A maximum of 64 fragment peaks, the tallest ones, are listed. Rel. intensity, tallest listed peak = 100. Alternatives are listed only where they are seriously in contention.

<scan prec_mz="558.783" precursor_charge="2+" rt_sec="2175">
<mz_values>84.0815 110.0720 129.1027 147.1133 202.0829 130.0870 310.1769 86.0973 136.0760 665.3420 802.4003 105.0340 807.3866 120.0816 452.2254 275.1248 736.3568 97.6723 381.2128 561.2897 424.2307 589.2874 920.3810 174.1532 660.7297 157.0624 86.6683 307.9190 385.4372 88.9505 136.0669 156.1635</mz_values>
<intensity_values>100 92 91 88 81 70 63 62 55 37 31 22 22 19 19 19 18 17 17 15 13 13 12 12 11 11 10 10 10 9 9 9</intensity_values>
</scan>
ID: SNIHHFAYK - 99%
Calculated mass: 1115.5512 Da; Share of listed intensity explained: 87%; Source protein: Uncharacterized protein (LtaPh_1409300, A0A640KDJ8); Position in protein: 107-115; Species: Leishmania tarentolae; Observed mass: 1115.551 Da; Order not shown by the fragments: S1-N2
Annotated peaks: y1 (147.1133) | y2 (310.1769) | y3 (381.2128) | y5 (665.3420) | y6 (802.4003) | b2 (202.0829) | b4 (452.2254) | b5 (589.2874) | b6 (736.3568) | b7 (807.3866) | y1-H2O (129.1027) | y1-NH3 (130.0870) | a4 (424.2307) | a5 (561.2897) | int HH (275.1248) | immonium K-NH3 (84.0815) | immonium L/I (86.0973) | immonium H (110.0720) | immonium F (120.0816) | immonium Y (136.0760)

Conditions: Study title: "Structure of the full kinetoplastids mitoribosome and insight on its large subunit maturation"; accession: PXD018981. Species listed for the study: Leishmania tarentolae and Trypanosoma cruzi cruzi. Digestion protease: trypsin. The data come from Q Exactive.